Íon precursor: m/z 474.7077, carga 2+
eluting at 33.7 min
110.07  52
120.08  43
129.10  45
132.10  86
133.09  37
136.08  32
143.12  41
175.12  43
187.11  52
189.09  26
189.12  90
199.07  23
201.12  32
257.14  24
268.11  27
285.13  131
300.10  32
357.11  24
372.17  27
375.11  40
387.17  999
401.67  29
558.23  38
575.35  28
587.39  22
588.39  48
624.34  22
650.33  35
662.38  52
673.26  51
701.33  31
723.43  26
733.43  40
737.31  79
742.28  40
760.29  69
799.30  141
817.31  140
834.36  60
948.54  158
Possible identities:
1. FHSGEDSGL (0.99)
Calculated mass: 947.3985 Da; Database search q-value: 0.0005; Species: Homo sapiens; Residues whose order the peaks leave open: F1-H2, G4-E5
Fragment annotation:
- H immonium, 110.07
- F immonium, 120.08
- y1, 132.10
- y2, 189.12
- a2, 257.14
- b2, 285.13
- b3, 372.17
- b5, 558.23
- b6, 673.26
- b7-H2O, 742.28
- b7, 760.29
- b8-H2O, 799.30
- b8, 817.31

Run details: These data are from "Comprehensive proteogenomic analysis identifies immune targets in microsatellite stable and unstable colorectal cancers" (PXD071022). The sample was obtained from Homo sapiens. Sample details: material: primary tumor tissue (colon); clinical group: colorectal adenocarcinoma; extract: HLA class I peptides (W6/32 immunoprecipitation). A protease was not used on the sample before the peptides were measured. The spectra were recorded on Orbitrap Ascend.